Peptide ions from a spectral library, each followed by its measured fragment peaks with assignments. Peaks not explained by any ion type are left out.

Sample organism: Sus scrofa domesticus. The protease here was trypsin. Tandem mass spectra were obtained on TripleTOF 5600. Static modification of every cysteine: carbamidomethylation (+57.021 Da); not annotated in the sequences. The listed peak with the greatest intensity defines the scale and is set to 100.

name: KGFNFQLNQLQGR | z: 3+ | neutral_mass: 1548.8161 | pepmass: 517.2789
228.135 : 7 <internal LN> | 232.141 : 28 <y2> | 333.189 : 10 <b3> | 343.169 : 17 <y3-NH3> | 360.200 : 100 <y3>
361.691 : 14 <b6^2> | 430.206 : 35 <b4-NH3> | 447.232 : 26 <b4> | 473.277 : 85 <y4> | 511.608 : 24 <parent-NH3^3>
594.294 : 34 <b5> | 601.340 : 84 <y5> | 698.358 : 21 <y6-NH3> | 704.350 : 10 <b6-H2O> | 715.381 : 86 <y6>
722.361 : 69 <b6> | 811.457 : 17 <y7-NH3> | 818.406 : 14 <b7-NH3> | 828.465 : 16 <y7> | 835.448 : 45 <b7>
939.500 : 10 <y8-NH3> | 949.499 : 21 <b8> | 1077.555 : 14 <b9>
$$$$
Confidence: 0.99

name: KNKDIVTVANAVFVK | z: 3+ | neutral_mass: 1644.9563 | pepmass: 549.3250
120.079 : 23 <immonium F> | 147.115 : 26 <y1> | 371.236 : 20 <b3> | 393.250 : 26 <y3> | 432.225 : 10 <internal NAVF>
563.360 : 18 <y5> | 599.355 : 15 <b5> | 670.426 : 20 <a6> | 677.388 : 61 <y6> | 698.425 : 27 <b6>
748.430 : 100 <y7> | 799.468 : 36 <b7> | 847.497 : 23 <y8> | 948.549 : 43 <y9> | 1645.974 : 98 <parent>
$$$$
Confidence: 0.99

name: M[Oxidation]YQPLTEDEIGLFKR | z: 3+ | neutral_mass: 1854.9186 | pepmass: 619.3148
283.110 : 49 <a2> | 310.701 : 14 <y5^2> | 311.106 : 27 <b2> | 346.124 : 11 <internal TED> | 375.167 : 28 <b3-CH4SO>
439.165 : 57 <b3> | 450.281 : 22 <y3> | 518.217 : 11 <b4-H2O> | 604.317 : 14 <y10^2> | 733.468 : 19 <y6>
764.910 : 17 <y13-NH3^2> | 862.517 : 19 <y7> | 977.537 : 23 <y8> | 994.434 : 11 <b8> | 1106.580 : 38 <y9>
1123.480 : 6 <b9> | 1189.623 : 6 <y10-H2O> | 1207.628 : 46 <y10> | 1320.714 : 17 <y11> | 1417.778 : 100 <y12>
1527.812 : 57 <y13-H2O> | 1545.830 : 25 <y13>
$$$$
Confidence: 0.99